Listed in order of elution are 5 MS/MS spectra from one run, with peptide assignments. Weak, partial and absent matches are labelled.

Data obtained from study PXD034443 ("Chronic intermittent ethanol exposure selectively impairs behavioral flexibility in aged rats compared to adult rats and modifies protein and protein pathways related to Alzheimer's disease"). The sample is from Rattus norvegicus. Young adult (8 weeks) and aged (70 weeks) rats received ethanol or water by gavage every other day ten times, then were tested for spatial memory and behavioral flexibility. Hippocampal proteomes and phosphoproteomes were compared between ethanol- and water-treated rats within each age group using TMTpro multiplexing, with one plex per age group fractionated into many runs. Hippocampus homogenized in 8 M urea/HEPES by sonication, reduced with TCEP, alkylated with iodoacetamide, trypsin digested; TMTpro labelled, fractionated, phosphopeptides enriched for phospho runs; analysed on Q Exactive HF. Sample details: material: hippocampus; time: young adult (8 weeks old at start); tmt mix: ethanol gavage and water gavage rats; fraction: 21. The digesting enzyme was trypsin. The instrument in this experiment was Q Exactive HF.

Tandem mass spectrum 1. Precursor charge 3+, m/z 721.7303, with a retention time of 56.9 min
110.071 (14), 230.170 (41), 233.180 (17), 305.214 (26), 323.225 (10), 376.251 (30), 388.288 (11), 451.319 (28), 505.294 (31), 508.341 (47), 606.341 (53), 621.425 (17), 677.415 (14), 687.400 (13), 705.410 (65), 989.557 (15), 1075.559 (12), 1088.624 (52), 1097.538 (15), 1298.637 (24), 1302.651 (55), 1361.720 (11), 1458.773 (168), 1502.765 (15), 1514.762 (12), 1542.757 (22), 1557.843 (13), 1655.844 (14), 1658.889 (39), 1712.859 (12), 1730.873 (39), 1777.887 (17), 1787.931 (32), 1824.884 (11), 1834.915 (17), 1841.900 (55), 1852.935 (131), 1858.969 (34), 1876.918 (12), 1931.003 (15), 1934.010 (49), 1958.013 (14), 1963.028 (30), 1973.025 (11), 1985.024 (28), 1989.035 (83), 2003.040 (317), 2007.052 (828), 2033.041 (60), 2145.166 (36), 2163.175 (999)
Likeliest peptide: unidentified

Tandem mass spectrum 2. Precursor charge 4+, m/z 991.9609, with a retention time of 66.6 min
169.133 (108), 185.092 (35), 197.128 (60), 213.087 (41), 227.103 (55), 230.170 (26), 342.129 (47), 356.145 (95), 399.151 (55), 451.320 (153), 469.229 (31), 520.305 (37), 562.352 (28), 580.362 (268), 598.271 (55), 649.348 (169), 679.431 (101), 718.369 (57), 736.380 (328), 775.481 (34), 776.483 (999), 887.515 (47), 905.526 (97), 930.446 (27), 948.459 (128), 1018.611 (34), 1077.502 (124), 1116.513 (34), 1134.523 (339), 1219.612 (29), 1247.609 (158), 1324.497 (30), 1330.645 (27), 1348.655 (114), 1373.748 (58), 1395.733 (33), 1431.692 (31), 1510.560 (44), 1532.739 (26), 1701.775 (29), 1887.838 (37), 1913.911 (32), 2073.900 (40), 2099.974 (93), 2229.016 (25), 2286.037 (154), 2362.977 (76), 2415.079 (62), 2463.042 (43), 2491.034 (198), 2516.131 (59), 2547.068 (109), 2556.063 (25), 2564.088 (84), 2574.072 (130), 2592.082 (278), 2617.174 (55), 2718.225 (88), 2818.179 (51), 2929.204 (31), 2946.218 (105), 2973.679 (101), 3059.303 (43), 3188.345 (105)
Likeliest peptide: (+304.21)-GSAESPDEGITTTEGEGEC(+57.02)EQTPEELEPVEK(+304.21) plus a sodium ion in place of a proton (+21.982 Da), site not determined - fairly confident, 90%
From protein: Microtubule-associated protein 1B (Map1b, P15205)
Interpreted peaks: y4+ = 776.483, b9+ = 1134.523, b5+ = 736.380, b22+ = 2592.082, y2+ = 580.362, b21+ = 2491.034, b4+ = 649.348, b10+ = 1247.609, y17+ = 2286.037, y1+ = 451.320, b22-H2O+ = 2574.072, b7+ = 948.459, b8+ = 1077.502, b11+ = 1348.655, int. PV-CO = 169.133, y3+ = 679.431, y5+ = 905.526, int. PEE = 356.145, y21+ = 2718.225, a22+ = 2564.088, b20+ = 2362.977, y18+ = 2415.079, int. PV = 197.128, y19+ = 2516.131, y9+ = 1373.748, b5-H2O+ = 718.369, int. PEELE = 598.271, int. PE = 227.103, y20+ = 2617.174, int. PDEG = 399.151, b24+ = 2818.179, int. PDE = 342.129, y5-H2O+ = 887.515, a21+ = 2463.042, int. PD = 213.087, b18+ = 2073.900, b3+ = 520.305, b16+ = 1887.838, int. SP = 185.092, y6+ = 1018.611, b9-H2O+ = 1116.513, b25-H2O+ = 2929.204, int. PEEL = 469.229, b12-H2O+ = 1431.692, a10+ = 1219.612, y2-H2O+ = 562.352, b11-H2O+ = 1330.645, b7-H2O+ = 930.446, b13-H2O+ = 1532.739, y16+ = 2229.016

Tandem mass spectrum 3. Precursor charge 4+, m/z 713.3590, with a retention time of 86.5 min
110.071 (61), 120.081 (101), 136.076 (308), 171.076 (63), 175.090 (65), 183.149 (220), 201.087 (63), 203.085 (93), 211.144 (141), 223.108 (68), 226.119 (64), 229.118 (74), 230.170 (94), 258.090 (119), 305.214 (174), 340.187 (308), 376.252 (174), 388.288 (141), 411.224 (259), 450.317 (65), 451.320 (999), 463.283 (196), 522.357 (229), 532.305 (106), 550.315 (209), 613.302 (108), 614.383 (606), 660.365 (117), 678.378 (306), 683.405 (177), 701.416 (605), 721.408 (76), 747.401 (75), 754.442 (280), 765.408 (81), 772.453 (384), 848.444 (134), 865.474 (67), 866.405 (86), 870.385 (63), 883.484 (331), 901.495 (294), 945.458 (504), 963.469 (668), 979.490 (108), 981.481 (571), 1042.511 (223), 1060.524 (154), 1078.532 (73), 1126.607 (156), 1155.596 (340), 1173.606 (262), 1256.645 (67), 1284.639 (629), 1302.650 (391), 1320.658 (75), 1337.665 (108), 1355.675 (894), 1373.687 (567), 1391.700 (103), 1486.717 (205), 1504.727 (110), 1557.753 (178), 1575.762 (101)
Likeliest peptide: unknown

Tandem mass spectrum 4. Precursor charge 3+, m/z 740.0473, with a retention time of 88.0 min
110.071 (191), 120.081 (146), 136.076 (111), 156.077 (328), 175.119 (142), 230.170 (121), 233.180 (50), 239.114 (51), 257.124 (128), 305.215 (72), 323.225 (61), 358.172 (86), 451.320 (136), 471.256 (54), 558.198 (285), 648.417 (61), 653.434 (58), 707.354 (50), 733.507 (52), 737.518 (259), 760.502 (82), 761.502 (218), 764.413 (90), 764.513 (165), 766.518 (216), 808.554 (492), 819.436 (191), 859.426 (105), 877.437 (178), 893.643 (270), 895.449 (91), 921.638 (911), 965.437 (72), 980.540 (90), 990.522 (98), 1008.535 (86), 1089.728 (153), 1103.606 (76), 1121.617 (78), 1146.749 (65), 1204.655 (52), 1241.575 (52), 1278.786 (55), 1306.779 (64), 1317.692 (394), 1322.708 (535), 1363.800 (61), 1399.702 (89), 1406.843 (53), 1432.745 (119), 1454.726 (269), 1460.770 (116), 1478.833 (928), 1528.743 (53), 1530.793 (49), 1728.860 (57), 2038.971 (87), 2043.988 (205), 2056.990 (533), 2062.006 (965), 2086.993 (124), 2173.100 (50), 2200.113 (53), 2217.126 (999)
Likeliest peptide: (+304.21)-GSISDGTNILDEVTFPAR plus a sodium ion in place of a proton (+21.982 Da), site not determined - doubtful, 15%; or (+304.21)-APGREGPYGRESEPQQR - doubtful, 10%
Interpreted peaks (top candidate): y7+ = 819.436, imm(F) = 120.081, y1+ = 175.119, y13+ = 1432.745, b11+ = 1399.702, tag ion = 305.215, b14+ = 1728.860, b12+ = 1528.743

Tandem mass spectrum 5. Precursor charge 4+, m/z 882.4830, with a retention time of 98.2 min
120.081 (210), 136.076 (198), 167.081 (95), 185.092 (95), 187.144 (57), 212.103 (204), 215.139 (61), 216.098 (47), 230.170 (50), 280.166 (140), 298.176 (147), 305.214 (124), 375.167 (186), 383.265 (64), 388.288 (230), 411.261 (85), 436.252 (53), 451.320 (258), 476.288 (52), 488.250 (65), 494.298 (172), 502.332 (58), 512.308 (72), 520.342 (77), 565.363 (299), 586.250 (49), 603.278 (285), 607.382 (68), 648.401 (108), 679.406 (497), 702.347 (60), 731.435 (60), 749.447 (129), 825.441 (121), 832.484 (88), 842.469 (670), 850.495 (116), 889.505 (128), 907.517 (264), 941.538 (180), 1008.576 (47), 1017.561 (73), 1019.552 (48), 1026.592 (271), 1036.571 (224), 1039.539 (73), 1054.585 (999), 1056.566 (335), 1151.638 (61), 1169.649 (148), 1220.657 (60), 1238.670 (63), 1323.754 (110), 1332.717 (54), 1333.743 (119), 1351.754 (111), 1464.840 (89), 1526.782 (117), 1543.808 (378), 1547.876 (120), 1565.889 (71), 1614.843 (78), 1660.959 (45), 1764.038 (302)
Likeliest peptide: K(+304.21)SQTTGFPSLITIFSAPNYLDVYNNK(+304.21) - confident, 98%
Share of listed intensity explained: 88%
Interpreted peaks: b7+ = 1054.585, y4+ = 842.469, y3+ = 679.406, y10+ = 1543.808, y6+ = 1056.566, y2+ = 565.363, int. PNYLD = 603.278, a7+ = 1026.592, b6+ = 907.517, y1+ = 451.320, b7-H2O+ = 1036.571, imm(F) = 120.081, int. PN = 212.103, imm(Y) = 136.076, int. PNY = 375.167, y5+ = 941.538, y7+ = 1169.649, int. PSL = 298.176, int. PSL-H2O = 280.166, b4+ = 749.447, b6-H2O+ = 889.505, tag ion = 305.214, y4-NH3+ = 825.441, b12-H2O+ = 1547.876, b10-H2O+ = 1333.743, y10-NH3+ = 1526.782, b5+ = 850.495, b10+ = 1351.754, a10+ = 1323.754, b3+ = 648.401, int. PS-H2O = 167.081, int. PS = 185.092, b11+ = 1464.840, b5-H2O+ = 832.484, int. PSLI = 411.261, y11+ = 1614.843, b2+ = 520.342, y6-NH3+ = 1039.539, int. PSLIT = 512.308, b12+ = 1565.889, int. PNYL = 488.250, b9+ = 1238.670, b8+ = 1151.638, int. IT = 215.139, b4-H2O+ = 731.435, b9-H2O+ = 1220.657, int. PNYLDV = 702.347, b2-H2O+ = 502.332, int. IT-CO = 187.144, y8+ = 1332.717, int. SQ = 216.098, b13-H2O+ = 1660.959